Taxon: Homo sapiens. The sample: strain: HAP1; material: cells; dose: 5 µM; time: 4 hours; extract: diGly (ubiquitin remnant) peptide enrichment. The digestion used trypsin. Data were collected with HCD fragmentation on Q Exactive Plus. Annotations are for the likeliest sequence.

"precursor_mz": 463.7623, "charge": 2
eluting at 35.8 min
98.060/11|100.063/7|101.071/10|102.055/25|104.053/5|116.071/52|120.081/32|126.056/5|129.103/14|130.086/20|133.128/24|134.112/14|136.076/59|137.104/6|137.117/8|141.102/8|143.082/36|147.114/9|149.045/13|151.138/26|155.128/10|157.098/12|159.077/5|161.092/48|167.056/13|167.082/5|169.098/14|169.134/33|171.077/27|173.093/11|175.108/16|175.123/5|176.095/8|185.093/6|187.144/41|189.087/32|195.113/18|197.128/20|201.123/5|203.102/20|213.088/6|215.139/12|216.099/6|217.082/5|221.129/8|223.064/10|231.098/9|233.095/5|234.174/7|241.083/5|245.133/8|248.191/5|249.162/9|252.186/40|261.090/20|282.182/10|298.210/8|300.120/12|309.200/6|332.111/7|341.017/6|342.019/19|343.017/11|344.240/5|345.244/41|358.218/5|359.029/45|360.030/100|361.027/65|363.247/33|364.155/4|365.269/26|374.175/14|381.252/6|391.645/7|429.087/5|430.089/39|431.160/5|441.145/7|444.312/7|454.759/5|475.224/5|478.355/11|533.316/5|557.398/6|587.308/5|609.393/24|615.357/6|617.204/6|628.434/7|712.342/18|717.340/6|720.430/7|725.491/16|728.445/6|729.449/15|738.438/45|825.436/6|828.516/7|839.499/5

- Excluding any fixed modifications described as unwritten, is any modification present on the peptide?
  Yes, namely a SILAC label on K8.

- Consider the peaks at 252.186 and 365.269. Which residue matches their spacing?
  The difference is 113.083, which corresponds to leucine or isoleucine (L/I), residue mass 113.084.

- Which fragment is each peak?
  y1 +K(+4.03) (151.14); y2 +T (252.19); y3 +L (365.27); y4 +I (478.36); y5 +M (609.39); y6 +E (738.44); b2 +ST (189.09); y1-H2O (133.13); y1-NH3 (134.11); y2-H2O (234.17); y6-H2O (720.43); b2-H2O (171.08); b3-H2O (300.12); b4-H2O (431.16); a2 (161.09); prec-H2O++ (454.76); int. MIL (358.22); int. EMI (374.18); int. TEMI (475.22); immonium E (102.06); immonium M (104.05)

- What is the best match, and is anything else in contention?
  STEMILTK(+4.03)
Confidence: 0.99

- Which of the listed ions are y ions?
  y1, y2, y3, y4, y5 and y6.

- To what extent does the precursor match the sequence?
  Theoretical m/z 463.7619; mass error +0.9 ppm.

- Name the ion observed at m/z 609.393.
  m/z 609.393 is labelled y5, which refers to the last 5 residues (MILTK), charge 1+.